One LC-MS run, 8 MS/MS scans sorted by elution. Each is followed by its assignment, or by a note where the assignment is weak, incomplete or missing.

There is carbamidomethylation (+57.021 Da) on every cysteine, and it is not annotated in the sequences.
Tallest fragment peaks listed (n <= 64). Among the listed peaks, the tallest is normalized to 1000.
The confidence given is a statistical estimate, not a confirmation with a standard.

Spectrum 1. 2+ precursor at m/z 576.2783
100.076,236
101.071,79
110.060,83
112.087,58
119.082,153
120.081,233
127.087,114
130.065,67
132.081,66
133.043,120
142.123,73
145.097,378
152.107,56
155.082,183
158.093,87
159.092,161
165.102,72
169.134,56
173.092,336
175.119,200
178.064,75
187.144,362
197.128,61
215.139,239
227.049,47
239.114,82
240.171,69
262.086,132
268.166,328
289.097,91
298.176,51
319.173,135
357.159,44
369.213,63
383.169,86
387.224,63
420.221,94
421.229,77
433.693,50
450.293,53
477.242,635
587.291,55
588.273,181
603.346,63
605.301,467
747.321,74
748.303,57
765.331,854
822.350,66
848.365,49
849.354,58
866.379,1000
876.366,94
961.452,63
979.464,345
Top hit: VTSVCQSSQR, highly likely, 85% or none of these, less likely, 15%
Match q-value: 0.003
Termini: one end was not made by the enzyme
Fragment assignments: 101.071 is immonium Q, 112.087 is immonium R-NH3, 133.043 is immonium C(cam), 158.093 is y(1)-NH3, 175.119 is y(1), 369.213 is b(4)-H2O, 383.169 is y(6)^2, 387.224 is b(4), 477.242 is y(4), 587.291 is y(5)-H2O, 588.273 is y(5)-NH3, 605.301 is y(5), 747.321 is y(6)-H2O, 748.303 is y(6)-NH3, 765.331 is y(6)

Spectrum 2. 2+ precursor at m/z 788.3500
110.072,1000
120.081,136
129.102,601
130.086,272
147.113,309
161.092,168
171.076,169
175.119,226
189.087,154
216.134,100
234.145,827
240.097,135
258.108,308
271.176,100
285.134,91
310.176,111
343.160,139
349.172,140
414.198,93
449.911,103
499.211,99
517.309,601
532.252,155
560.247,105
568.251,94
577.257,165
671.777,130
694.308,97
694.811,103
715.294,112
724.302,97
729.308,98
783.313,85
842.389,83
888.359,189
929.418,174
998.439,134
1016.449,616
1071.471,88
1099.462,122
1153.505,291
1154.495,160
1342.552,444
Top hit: TSSFHSSLTEQDSK and a sodium ion in place of a proton (+21.982 Da), position not fixed by the fragments, highly likely, 90%
Fragment assignments: 110.072 is immonium H, 120.081 is immonium F, 129.102 is y(1)-H2O, 130.086 is y(1)-NH3, 147.113 is y(1), 161.092 is a(2), 171.076 is b(2)-H2O, 189.087 is b(2), 216.134 is y(2)-H2O, 234.145 is y(2), 258.108 is b(3)-H2O, 285.134 is internal FH, 349.172 is y(3), 532.252 is a(5), 560.247 is b(5), 568.251 is y(10)-H2O^2, 577.257 is y(10)^2, 671.777 is b(12)^2, 694.308 is y(12)^2, 694.811 is y(12)^2 iso1, 715.294 is b(13)^2, 729.308 is y(6), 842.389 is y(7), 929.418 is y(8), 998.439 is y(9)-H2O, 1016.449 is y(9), 1071.471 is a(10), 1099.462 is b(10), 1153.505 is y(10), 1342.552 is b(12)

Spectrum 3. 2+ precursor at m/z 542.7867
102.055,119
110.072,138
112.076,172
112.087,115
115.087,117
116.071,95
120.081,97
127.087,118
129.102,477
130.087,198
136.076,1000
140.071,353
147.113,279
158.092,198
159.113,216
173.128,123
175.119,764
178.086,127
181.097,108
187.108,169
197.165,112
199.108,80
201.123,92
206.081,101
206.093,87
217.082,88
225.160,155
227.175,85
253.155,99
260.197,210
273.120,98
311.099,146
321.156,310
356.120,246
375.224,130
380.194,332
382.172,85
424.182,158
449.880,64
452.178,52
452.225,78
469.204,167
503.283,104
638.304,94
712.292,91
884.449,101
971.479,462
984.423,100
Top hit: ISN[Ammonia-loss]GNIQDLK, less likely, 35% or ISNGN[Ammonia-loss]IQDLK, less likely, 35% or none of these, less likely, 30%
Fragment assignments for the leading candidate: 129.102 is y(1)-H2O, 130.087 is y(1)-NH3, 147.113 is y(1), 173.128 is a(2), 201.123 is b(2), 260.197 is y(2), 356.120 is internal SN[Ammonia-loss]GN, 375.224 is y(3), 382.172 is internal N[Ammonia-loss]GNI, 452.178 is b(5)-NH3, 469.204 is b(5), 503.283 is y(4), 884.449 is y(8), 971.479 is y(9)

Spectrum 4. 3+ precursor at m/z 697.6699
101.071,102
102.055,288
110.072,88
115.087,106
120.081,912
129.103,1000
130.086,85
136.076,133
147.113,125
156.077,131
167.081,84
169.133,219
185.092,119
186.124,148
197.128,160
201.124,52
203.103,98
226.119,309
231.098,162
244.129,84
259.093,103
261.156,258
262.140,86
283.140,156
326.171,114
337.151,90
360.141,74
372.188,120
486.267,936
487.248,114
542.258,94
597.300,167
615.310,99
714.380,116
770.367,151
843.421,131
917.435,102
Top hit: DGKPVESGFTTEEVQ[Deamidated]PQNK, more likely than not, 75% or DGKPVESGFTTEEVQPQN[Deamidated]K, less likely, 10% or none of these, less likely, 15%
Fragment assignments for the leading candidate: 101.071 is immonium Q, 102.055 is immonium E, 120.081 is immonium F, 129.103 is y(1)-H2O, 130.086 is y(1)-NH3, 147.113 is y(1), 169.133 is internal PV-CO, 185.092 is internal TT-H2O, 186.124 is internal GK, 197.128 is internal PV, 203.103 is internal TT, 226.119 is internal PQ, 231.098 is internal TE, 244.129 is y(2)-NH3, 259.093 is internal EE, 261.156 is y(2), 283.140 is b(3)-H2O, 326.171 is internal PVE, 360.141 is internal TEE, 372.188 is y(3)-NH3, 486.267 is y(4), 615.310 is y(5), 714.380 is y(6), 770.367 is b(8), 843.421 is y(7), 917.435 is b(9)

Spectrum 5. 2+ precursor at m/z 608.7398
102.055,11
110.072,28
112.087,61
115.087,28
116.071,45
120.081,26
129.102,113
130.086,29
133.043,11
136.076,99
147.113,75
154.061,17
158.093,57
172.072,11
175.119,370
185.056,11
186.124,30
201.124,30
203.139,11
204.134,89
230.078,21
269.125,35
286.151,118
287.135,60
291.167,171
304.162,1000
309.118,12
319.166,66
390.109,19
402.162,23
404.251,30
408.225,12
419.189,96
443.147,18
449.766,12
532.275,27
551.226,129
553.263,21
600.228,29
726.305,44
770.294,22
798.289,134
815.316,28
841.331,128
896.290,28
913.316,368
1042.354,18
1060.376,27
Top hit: no reliable match

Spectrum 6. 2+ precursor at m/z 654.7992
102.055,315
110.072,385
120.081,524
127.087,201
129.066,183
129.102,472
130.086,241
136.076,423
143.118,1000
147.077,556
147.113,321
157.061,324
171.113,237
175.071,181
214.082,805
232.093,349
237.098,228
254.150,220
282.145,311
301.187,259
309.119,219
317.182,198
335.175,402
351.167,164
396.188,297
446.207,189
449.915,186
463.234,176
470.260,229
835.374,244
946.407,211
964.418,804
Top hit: SSGIEN[Ammonia-loss]GAFQGMK, more likely than not, 70% or none of these, less likely, 30%
Fragment assignments: 102.055 is immonium E, 120.081 is immonium F, 129.066 is internal GA, 129.102 is y(1)-H2O, 130.086 is y(1)-NH3, 143.118 is internal GI-CO, 147.077 is a(2), 147.113 is y(1), 157.061 is b(2)-H2O, 171.113 is internal GI, 175.071 is b(2), 214.082 is b(3)-H2O, 232.093 is b(3), 335.175 is y(3), 446.207 is y(4)-NH3, 463.234 is y(4), 835.374 is y(8), 946.407 is y(9)-H2O, 964.418 is y(9)

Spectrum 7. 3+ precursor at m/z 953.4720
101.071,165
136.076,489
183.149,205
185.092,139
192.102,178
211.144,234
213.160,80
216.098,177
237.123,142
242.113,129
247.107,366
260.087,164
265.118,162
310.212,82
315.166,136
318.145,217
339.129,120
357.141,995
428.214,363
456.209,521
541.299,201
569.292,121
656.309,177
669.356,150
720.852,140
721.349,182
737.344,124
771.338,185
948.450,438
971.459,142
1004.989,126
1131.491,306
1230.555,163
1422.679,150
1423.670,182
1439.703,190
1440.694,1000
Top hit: YTASSQVLLPSGDVPLVCTVN[Deamidated]HSNGNK, more likely than not, 70% or YTASSQVLLPSGDVPLVCTVNHSN[Deamidated]GNK, less likely, 15% or none of these, less likely, 15%
Fragment assignments for the leading candidate: 101.071 is immonium Q, 136.076 is immonium Y, 183.149 is internal LP-CO, 185.092 is internal PS, 211.144 is internal LP, 213.160 is internal VL, 216.098 is internal SQ, 237.123 is a(2), 242.113 is internal PSG, 247.107 is b(2)-H2O, 260.087 is internal SGD, 265.118 is b(2), 310.212 is internal VPL, 315.166 is internal SQV, 318.145 is b(3)-H2O, 357.141 is internal PSGD, 456.209 is internal PSGDV, 656.309 is y(6), 720.852 is y(13)^2, 721.349 is y(13)^2 iso1, 737.344 is b(7), 771.338 is y(7), 948.450 is y(18)^2, 971.459 is y(9), 1004.989 is y(19)^2, 1131.491 is y(10), 1230.555 is y(11), 1422.679 is y(13)-H2O, 1423.670 is y(13)-NH3, 1440.694 is y(13)

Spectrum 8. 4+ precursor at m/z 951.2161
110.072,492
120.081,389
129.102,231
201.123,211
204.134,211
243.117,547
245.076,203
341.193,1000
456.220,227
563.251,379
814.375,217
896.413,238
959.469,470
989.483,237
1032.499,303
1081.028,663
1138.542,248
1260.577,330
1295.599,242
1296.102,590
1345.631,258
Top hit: VSNGAGPMVVSLVADEN[Deamidated]PFAQGALRSEDCFILDHGK, more likely than not, 80% or VSN[Deamidated]GAGPMVVSLVADENPFAQGALRSEDCFILDHGK, less likely, 5% or none of these, less likely, 15%
Fragment assignments for the leading candidate: 110.072 is immonium H, 120.081 is immonium F, 129.102 is y(1)-H2O, 201.123 is internal SL, 204.134 is y(2), 245.076 is internal DE, 341.193 is y(3), 456.220 is y(4), 989.483 is y(8), 1032.499 is y(18)^2, 1081.028 is y(19)^2, 1138.542 is y(20)^2, 1260.577 is y(22)^2, 1296.102 is y(23)^2, 1345.631 is y(24)^2

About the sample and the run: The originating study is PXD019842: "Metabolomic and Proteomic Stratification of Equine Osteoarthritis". The material is from Equus caballus. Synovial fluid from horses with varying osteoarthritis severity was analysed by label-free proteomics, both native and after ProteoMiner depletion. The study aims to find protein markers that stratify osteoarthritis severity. Experimental condition: material: synovial fluid; extract: ProteoMiner depleted. The proteins underwent trypsin digestion. These spectra were measured on Q Exactive.